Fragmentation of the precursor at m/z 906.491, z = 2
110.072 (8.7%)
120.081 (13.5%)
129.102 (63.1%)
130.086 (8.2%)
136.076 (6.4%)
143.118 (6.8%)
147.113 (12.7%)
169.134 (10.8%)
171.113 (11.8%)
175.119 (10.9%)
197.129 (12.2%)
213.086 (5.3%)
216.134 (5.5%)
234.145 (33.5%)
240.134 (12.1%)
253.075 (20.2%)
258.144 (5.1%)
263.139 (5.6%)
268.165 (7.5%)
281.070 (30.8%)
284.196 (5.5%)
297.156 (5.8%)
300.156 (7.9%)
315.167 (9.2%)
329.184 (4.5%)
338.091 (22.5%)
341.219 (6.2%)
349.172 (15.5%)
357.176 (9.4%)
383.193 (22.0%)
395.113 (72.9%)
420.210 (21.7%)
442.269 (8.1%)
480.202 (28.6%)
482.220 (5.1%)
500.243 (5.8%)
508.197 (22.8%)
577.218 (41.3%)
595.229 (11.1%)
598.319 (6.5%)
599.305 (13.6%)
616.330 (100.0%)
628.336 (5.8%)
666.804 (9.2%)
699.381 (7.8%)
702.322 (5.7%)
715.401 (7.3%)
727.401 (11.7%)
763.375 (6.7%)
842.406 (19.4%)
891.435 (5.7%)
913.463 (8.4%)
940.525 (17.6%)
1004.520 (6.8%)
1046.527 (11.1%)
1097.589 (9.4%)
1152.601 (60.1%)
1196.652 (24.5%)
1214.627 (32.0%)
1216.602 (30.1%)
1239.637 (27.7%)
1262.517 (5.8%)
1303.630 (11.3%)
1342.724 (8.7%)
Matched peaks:
147.113 → y1
234.145 → y2
349.172 → y3
420.210 → y4
616.330 → y6
715.401 → y7
1214.627 → y12
1342.724 → y13
171.113 → b2
284.196 → b3
341.219 → b4
1097.589 → b11
1196.652 → b12
129.102 → y1-H2O
130.086 → y1-NH3
216.134 → y2-H2O
598.319 → y6-H2O
599.305 → y6-NH3
143.118 → a2
268.165 → internal PVA
297.156 → internal GEK-H2O
300.156 → internal IGE
315.167 → internal GEK
383.193 → internal PVAD
Proposed peptides:
- GLIGEKPDSSLVPVADSK, near certain
Molecular formula: C79H134N20O28 | Calculated monoisotopic mass: 1810.9676 Da | Bonds covered: 11 of 17 | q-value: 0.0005 | Order taken from the database: G1-L2, P7-L11, P13-V14

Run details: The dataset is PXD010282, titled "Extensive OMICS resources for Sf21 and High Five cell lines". Species in the dataset: Spodoptera frugiperda and Trichoplusia ni. The sample: strain: Sf21; material: cells; extract: tryptic peptides, high pH reversed-phase prefractionated; method: MaxQuant Andromeda peak list, HCD FTMS. For digestion, trypsin was used. Note that fragments of known charge are reported as if singly charged.